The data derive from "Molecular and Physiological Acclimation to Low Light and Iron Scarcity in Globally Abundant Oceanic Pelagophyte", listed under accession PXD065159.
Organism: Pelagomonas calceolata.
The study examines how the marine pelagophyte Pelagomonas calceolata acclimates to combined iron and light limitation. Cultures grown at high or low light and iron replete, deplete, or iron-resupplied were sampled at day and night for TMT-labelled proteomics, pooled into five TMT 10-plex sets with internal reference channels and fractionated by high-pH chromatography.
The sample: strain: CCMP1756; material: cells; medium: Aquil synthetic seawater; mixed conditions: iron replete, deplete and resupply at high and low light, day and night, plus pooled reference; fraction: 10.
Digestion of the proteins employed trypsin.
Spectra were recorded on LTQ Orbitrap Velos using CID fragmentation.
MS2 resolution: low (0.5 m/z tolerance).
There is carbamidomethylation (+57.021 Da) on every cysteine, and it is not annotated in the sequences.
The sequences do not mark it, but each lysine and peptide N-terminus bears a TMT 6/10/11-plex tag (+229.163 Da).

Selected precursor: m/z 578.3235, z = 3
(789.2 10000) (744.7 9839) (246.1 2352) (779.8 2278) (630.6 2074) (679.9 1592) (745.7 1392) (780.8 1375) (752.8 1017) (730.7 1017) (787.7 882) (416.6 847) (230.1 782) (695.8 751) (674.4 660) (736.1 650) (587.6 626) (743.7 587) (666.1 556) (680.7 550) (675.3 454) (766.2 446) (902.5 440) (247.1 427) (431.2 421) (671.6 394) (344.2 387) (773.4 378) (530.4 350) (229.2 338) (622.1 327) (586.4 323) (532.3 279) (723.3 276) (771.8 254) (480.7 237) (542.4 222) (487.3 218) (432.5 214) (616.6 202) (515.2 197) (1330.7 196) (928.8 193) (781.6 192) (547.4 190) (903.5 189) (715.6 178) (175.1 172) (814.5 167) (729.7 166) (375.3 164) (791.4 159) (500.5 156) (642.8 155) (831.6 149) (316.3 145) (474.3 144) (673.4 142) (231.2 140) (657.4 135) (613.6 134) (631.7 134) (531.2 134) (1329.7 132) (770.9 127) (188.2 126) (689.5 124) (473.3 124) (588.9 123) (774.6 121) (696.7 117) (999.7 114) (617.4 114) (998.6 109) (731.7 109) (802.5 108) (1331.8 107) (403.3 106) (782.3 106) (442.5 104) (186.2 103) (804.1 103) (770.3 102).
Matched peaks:
ion	m/z
y2-NH3	229.2
y2	246.1
b1	344.2
y5++	416.6
b2	431.2
y6++	480.7
y7++	530.4
a3	532.3
b3-H2O	542.4
y8++	587.6
b7++	630.6
b4	674.4
b8++	679.9
y10++	695.8
b9++	744.7
b5	773.4
b5 iso1	774.6
b10++	779.8
b6	902.5
b6 iso1	903.5
Candidate: NSENVEKVEAR (confidence 99%)
PTMs: only the fixed ones | Matched intensity: 47% | Backbone bonds with an ion: 10 of 10 | Protein's organism: Pelagomonas calceolata | Order not shown by the fragments: none